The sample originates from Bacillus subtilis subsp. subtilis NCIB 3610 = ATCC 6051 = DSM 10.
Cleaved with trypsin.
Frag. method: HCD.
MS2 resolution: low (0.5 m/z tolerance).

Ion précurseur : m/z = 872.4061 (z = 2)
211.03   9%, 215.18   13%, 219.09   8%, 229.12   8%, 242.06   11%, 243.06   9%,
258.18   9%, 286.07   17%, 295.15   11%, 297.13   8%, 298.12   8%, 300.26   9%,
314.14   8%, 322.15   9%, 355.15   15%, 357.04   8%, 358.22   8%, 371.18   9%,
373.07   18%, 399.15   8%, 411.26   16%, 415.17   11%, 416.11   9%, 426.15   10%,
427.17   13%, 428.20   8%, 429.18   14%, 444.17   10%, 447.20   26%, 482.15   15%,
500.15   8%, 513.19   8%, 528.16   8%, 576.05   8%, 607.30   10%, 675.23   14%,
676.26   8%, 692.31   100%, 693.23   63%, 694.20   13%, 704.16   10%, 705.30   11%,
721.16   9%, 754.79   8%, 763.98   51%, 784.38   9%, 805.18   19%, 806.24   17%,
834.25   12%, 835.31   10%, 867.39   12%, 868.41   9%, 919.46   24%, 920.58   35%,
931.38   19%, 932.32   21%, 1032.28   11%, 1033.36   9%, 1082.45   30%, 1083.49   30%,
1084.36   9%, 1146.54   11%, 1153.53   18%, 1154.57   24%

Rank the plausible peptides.
MSPGMSAYNIPLC[+57.0215]FR
P(correct): 99%
Could also be: none

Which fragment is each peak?
692.31 [y(5)], 1082.45 [y(8)], 919.46 [y(7)], 1153.53 [y(9)], 373.07 [b(4)], 482.15 [y(3)], 355.15 [b(4)-H2O], 675.23 [y(5)-NH3], 322.15 [y(2)], 676.26 [y(5)-NH3 iso1], 219.09 [b(2)]

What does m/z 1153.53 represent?
m/z 1153.53 = y(9); the last 9 residues (AYNIPLCFR), charge 1+.

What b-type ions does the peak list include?
b2 and b4.

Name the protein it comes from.
Polyketide synthase PksN (pksN, O31782), residues 22 to 36.

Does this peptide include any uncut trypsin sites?
It has none.